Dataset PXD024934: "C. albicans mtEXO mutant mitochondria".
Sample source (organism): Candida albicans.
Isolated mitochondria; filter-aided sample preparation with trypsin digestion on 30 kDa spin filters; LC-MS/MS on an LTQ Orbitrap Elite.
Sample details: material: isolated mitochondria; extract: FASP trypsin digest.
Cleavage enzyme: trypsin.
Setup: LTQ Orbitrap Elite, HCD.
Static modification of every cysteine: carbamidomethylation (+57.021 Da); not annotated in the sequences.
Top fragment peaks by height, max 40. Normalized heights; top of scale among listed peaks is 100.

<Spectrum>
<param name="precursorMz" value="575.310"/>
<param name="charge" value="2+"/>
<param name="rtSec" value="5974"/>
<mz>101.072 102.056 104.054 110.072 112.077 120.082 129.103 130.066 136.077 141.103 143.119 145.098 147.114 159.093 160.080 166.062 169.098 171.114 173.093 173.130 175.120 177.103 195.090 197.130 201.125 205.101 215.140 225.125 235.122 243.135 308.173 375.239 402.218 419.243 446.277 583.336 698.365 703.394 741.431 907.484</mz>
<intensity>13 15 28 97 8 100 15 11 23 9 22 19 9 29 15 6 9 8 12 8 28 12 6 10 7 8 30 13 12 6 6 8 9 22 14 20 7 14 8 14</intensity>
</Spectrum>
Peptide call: ELGFQGVPFR - 90%
Modified residues: none
Calculated monoisotopic mass: 1148.5978 Da
Share of listed intensity explained: 37%
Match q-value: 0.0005
Neutral mass: 1148.605 Da
Stretches of unproven order: E1-L2, G3-F4, Q5-V7, P8-F9
Annotation: 175.120 [y1 +R], 419.243 [y3 +PF], 703.394 [y6 +QGV], 907.484 [y8 +GF], 243.135 [b2 +EL], 402.218 [y3-NH3], 225.125 [b2-H2O], 102.056 [a1], 215.140 [a2], 101.072 [Imm-Q], 120.082 [Imm-F]